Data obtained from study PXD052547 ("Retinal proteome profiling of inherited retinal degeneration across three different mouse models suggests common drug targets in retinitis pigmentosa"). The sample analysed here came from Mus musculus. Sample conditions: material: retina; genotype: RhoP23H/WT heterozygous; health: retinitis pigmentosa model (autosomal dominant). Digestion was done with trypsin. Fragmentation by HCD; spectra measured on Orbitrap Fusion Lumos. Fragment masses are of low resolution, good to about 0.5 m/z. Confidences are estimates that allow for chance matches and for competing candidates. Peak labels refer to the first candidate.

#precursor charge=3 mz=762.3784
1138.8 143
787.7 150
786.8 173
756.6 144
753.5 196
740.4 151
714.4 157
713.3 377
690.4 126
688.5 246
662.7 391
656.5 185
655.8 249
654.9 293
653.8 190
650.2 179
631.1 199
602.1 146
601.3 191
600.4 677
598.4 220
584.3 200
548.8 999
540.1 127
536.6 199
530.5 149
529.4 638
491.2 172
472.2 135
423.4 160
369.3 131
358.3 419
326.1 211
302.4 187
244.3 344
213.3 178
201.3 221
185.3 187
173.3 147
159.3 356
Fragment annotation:
472.2,y4
529.4,y5 +G
600.4,y6 +A
713.3,y7 +I
423.4,b3 +REH
491.2,b8(2+)
548.8,b9(2+) +D
598.4,b10(2+) +V
786.8,b13(2+) +DFD
358.3,y3-NH3
756.6,precursor-H2O(3+)
530.5,y5 isotope
601.3,y6 isotope
714.4,y7 isotope
Best hit: REHIN[Deamidated]LGC[Carbamidomethyl]DVDFDIAGPSIR, moderate
Precursor neutral mass: 2284.113 Da